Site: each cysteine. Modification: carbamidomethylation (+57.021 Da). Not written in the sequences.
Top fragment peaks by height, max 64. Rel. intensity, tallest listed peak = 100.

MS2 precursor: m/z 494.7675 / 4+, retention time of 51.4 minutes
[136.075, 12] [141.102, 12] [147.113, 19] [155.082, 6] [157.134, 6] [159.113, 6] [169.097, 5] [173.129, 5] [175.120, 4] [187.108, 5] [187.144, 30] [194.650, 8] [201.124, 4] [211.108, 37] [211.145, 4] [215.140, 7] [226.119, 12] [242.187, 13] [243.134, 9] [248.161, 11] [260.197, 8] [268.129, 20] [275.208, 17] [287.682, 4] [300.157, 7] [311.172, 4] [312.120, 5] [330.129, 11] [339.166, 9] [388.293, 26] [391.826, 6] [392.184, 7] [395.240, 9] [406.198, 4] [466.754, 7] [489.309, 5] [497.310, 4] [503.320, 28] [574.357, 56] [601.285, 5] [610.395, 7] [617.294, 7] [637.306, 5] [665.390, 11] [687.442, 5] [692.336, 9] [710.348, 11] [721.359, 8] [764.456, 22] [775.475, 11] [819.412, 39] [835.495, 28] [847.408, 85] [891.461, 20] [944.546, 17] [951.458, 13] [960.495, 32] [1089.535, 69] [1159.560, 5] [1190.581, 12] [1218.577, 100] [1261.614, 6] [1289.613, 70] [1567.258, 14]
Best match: IN[Ammonia-loss]GADKQHIEEAIADLKK
Assignment confidence: 70%
Observed mass: 1975.041 Da
Marked peaks:
[136.075, 12][unknown] [141.102, 12][unknown] [147.113, 19][y1] [155.082, 6][unknown] [157.134, 6][unknown] [159.113, 6][unknown] [169.097, 5][unknown] [173.129, 5][unknown] [175.120, 4][unknown] [187.108, 5][unknown] [187.144, 30][unknown] [194.650, 8][y3^2+] [201.124, 4][unknown] [211.108, 37][b2] [211.145, 4][unknown] [215.140, 7][internal-IE-CO] [226.119, 12][unknown] [242.187, 13][internal-LK] [243.134, 9][internal-IE] [248.161, 11][unknown] [260.197, 8][unknown] [268.129, 20][b3] [275.208, 17][y2] [287.682, 4][y5^2+] [300.157, 7][internal-IAD] [311.172, 4][a4] [312.120, 5][internal-EEA-H2O] [330.129, 11][internal-EEA] [339.166, 9][b4] [388.293, 26][y3] [391.826, 6][unknown] [392.184, 7][unknown] [395.240, 9][unknown] [406.198, 4][unknown] [466.754, 7][unknown] [489.309, 5][unknown] [497.310, 4][unknown] [503.320, 28][y4] [574.357, 56][y5] [601.285, 5][unknown] [610.395, 7][unknown] [617.294, 7][unknown] [637.306, 5][unknown] [665.390, 11][unknown] [687.442, 5][y6] [692.336, 9][b7-H2O] [710.348, 11][b7] [721.359, 8][unknown] [764.456, 22][unknown] [775.475, 11][unknown] [819.412, 39][a8] [835.495, 28][unknown] [847.408, 85][b8] [891.461, 20][unknown] [944.546, 17][unknown] [951.458, 13][unknown] [960.495, 32][b9] [1089.535, 69][b10] [1159.560, 5][unknown] [1190.581, 12][a11] [1218.577, 100][b11] [1261.614, 6][a12] [1289.613, 70][b12] [1567.258, 14][unknown]

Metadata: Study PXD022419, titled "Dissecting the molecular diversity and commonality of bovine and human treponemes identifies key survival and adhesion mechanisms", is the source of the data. Conditions of this sample: organism: Treponema phagedenis; material: cell pellet. Proteins were digested with trypsin. MS used: Q Exactive.